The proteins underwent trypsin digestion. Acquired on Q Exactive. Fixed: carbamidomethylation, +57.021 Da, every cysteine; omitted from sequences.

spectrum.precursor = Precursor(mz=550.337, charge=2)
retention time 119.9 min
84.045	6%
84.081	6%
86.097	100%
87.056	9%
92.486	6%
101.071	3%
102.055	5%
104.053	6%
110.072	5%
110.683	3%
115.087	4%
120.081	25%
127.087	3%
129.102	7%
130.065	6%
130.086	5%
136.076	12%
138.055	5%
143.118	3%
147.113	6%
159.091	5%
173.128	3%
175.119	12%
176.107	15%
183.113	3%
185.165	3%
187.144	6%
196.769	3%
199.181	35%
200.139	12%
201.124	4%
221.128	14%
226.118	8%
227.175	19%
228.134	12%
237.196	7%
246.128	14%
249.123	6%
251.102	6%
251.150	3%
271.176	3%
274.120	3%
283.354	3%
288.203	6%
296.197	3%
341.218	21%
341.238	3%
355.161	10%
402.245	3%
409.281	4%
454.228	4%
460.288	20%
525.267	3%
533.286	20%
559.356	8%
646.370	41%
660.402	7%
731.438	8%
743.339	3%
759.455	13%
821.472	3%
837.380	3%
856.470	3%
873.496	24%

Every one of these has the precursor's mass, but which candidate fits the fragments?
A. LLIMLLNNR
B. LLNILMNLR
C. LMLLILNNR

Pick B, LLNILMNLR.

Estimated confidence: confident
Ions assigned:
- immonium L/I, 86.097
- immonium N, 87.056
- immonium M, 104.053
- y1+, 175.119
- a2+, 199.181
- internal-LN-CO, 200.139
- b2+, 227.175
- internal-LN, 228.134
- y2-NH3+, 271.176
- y2+, 288.203
- b3+, 341.218
- y3+, 402.245
- y4+, 533.286
- y5+, 646.370
- y6+, 759.455
- y7-NH3+, 856.470
- y7+, 873.496